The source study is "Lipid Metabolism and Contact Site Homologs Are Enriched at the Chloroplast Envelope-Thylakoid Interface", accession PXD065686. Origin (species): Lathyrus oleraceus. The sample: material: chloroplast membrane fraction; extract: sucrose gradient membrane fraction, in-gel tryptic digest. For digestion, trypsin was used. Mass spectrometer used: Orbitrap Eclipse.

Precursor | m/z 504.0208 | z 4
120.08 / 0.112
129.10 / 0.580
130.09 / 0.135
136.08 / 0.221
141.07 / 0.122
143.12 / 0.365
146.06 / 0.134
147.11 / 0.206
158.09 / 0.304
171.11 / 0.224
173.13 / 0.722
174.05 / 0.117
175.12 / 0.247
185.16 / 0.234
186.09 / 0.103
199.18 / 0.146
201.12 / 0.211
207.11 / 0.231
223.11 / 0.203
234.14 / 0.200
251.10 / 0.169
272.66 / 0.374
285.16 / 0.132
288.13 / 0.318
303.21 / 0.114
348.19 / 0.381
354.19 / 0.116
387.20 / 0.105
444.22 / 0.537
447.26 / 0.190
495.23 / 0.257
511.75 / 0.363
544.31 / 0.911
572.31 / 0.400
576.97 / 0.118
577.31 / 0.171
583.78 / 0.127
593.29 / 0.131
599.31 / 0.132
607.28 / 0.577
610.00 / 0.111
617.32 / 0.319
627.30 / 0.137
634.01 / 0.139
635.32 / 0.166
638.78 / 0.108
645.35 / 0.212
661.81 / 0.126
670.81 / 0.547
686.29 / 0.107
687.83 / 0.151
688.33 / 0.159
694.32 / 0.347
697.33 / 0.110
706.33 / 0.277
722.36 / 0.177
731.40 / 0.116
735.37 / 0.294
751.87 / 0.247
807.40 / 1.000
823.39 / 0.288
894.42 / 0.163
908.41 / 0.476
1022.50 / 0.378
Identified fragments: 147.11 y1; 234.14 y2; 348.19 y3; 447.26 y4; 544.31 y5; 272.66 y5 2+; 645.35 y6; 687.83 y13 2+; 751.87 y14 2+; 576.97 y16 3+; 610.00 y17 3+; 186.09 b2; 285.16 b3; 129.10 y1-H2O; 130.09 y1-NH3; 158.09 a2; 577.31 y16 3+ M+1; 688.33 y13 2+ M+1
Best match: NAVILKDDKGQGETPVNSK (confidence 99%)
Molecular formula: C85H145N25O31 | Explained intensity: 28% | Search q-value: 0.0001 | From protein: Translation initiation factor IF-2, chloroplastic (KIW84_010146, A0A9D4YJ53) | Location: 287-305 | Protein's organism: Pisum sativum | Measured neutral mass: 2012.054 Da